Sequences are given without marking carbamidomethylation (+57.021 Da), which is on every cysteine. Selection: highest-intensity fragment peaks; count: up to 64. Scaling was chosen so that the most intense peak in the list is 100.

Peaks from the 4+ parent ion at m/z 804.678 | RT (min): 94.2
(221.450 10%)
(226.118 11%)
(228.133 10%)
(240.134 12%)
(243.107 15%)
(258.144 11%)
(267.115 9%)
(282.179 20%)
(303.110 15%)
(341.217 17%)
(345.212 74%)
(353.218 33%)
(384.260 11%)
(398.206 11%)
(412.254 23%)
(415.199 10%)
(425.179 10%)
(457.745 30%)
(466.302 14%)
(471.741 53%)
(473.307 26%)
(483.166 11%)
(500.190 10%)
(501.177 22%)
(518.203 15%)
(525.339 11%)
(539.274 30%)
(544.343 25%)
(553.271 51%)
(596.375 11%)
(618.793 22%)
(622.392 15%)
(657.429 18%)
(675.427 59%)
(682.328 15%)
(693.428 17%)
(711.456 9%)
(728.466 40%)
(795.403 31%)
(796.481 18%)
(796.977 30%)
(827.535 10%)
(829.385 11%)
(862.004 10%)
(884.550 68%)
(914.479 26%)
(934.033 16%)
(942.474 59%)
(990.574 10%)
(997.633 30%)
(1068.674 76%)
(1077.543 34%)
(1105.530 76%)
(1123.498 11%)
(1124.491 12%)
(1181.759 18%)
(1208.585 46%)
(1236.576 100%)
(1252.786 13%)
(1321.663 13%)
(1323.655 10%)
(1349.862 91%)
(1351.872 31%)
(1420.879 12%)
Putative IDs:
1) IADRPQNFYMIGSMGNAPAIALGVALAKPTK	almost certain, 99%
Chemical formula: C144H235N39O40S2 | Monoisotopic mass: 3214.6995 Da | Share of listed intensity explained: 80% | Bonds covered: 20 of 30 | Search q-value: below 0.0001 | Source protein: Sulfopyruvate decarboxylase, beta subunit (comE, A0A0K2G7V5) | Location: 41-71 | Taxon: Nitrospira moscoviensis
Peaks accounted for:
m/z 226.118: int PQ
m/z 228.133: int GVA
m/z 240.134: int APA
m/z 243.107: int QN
m/z 258.144: int IGS
m/z 282.179: int PAI
m/z 303.110: int MGN
m/z 341.217: int ALGV
m/z 345.212: y(3)+
m/z 353.218: int APAI
m/z 384.260: int ALAK
m/z 398.206: b(7)++
m/z 425.179: int NFY
m/z 466.302: int PAIAL
m/z 471.741: b(8)++
m/z 473.307: y(4)+
m/z 544.343: y(5)+
m/z 553.271: b(9)++
m/z 618.793: b(10)++
m/z 657.429: y(6)+
m/z 675.427: y(14)++
m/z 728.466: y(7)+
m/z 795.403: b(7)+
m/z 796.481: y(17)++
m/z 796.977: y(17)++ 13C
m/z 827.535: y(8)+
m/z 862.004: y(18)++
m/z 884.550: y(9)+
m/z 914.479: a(8)+
m/z 934.033: y(20)++
m/z 942.474: b(8)+
m/z 990.574: y(21)++
m/z 997.633: y(10)+
m/z 1068.674: y(11)+
m/z 1077.543: a(9)+
m/z 1105.530: b(9)+
m/z 1181.759: y(12)+
m/z 1208.585: a(10)+
m/z 1236.576: b(10)+
m/z 1252.786: y(13)+
m/z 1349.862: y(14)+
m/z 1420.879: y(15)+

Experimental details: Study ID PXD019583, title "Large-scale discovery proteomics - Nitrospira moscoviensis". The sample analysed here came from Nitrospira moscoviensis. Experimental condition: run type: fraction series; strain: M-1; genome: NZ_CP011801.1; material: cells; medium: NOB mineral salts medium with nitrite; setting: membrane bioreactor, steady state; extract: soluble protein fraction, high pH reversed-phase fractionated; fraction: high pH fraction 8. Digest: trypsin. Note that the instrument was Q Exactive.